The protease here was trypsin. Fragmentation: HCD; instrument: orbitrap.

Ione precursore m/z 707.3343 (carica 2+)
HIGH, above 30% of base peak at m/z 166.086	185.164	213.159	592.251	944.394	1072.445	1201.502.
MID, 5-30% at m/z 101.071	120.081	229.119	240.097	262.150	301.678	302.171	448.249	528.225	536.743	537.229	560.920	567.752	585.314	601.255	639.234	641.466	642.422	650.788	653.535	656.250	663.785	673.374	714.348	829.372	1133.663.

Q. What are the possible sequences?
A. IVEQDDEHSVSR
Confidence: 99%

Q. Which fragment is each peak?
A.
262.150: y2 +SR
448.249: y4 +SV
585.314: y5 +H
714.348: y6 +E
829.372: y7 +D
944.394: y8 +D
1201.502: y10 +EQ
601.255: y10²⁺
650.788: y11²⁺ +V
213.159: b2 +IV
528.225: y9-NH3²⁺
592.251: y10-H2O²⁺
567.752: b10-H2O²⁺
185.164: a2
229.119: VE internal
101.071: Imm-Q

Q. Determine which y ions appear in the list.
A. y2, y4, y5, y6, y7, y8, y10 and y11.

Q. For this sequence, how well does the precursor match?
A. Compared with the calculated m/z (707.3339), the error amounts to +0.6 ppm.

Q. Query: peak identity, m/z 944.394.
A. m/z 944.394 corresponds to y8, i.e. the last 8 residues (DDEHSVSR), charge 1+.

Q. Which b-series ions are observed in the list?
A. b2.